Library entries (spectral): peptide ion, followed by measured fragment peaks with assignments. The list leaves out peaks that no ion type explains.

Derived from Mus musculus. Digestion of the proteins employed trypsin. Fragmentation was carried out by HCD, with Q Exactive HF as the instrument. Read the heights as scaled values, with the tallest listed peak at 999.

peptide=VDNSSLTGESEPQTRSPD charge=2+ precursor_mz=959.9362
202.083 69 NS internal
215.102 62 b2
231.098 191 y2
318.130 47 y3
329.144 70 b3
416.178 62 b4
474.233 117 y4
485.193 67 b5-H2O
503.209 45 b5
575.277 128 y5
598.282 92 b6-H2O
599.267 51 b6-NH3
699.334 64 b7-H2O
700.319 46 b7-NH3
800.390 999 y7
885.392 42 b9-H2O
929.426 113 y8
972.429 45 b10-H2O
1016.465 349 y9
1145.503 111 y10
1202.530 486 y11
1285.570 46 y12-H2O
1303.577 525 y12
1416.651 133 y13
1503.695 82 y14
Confidence: 99%

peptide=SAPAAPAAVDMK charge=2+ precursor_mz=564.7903
129.102 153 y1-H2O
130.086 97 y1-NH3
131.081 187 a2
141.102 315 AP-CO internal
147.113 195 y1
159.076 105 b2
169.097 796 AP internal
240.134 641 APA internal
256.129 75 b3
278.153 248 y2
309.157 93 b4-H2O
327.167 56 b4
339.205 67 PAAV internal
366.193 102 y7++
393.179 127 y3
454.230 218 PAAVD internal
479.259 51 PAAPAA internal
485.755 322 y10++
492.254 72 y4
634.324 74 y6
731.375 999 y7
802.413 398 y8
873.449 302 y9
970.499 118 y10
Confidence: 99%

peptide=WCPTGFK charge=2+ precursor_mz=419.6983
120.081 160 immonium F
129.102 209 y1-H2O
130.087 102 y1-NH3
147.113 282 y1
159.092 866 immonium W
199.109 57 PT internal
256.129 82 PTG internal
262.101 237 a2
275.155 258 y5++
290.094 104 b2
294.181 234 y2
351.202 413 y3
403.198 94 PTGF internal
452.250 340 y4
531.291 91 y5-H2O
549.303 999 y5
652.312 379 y6
Confidence: 99%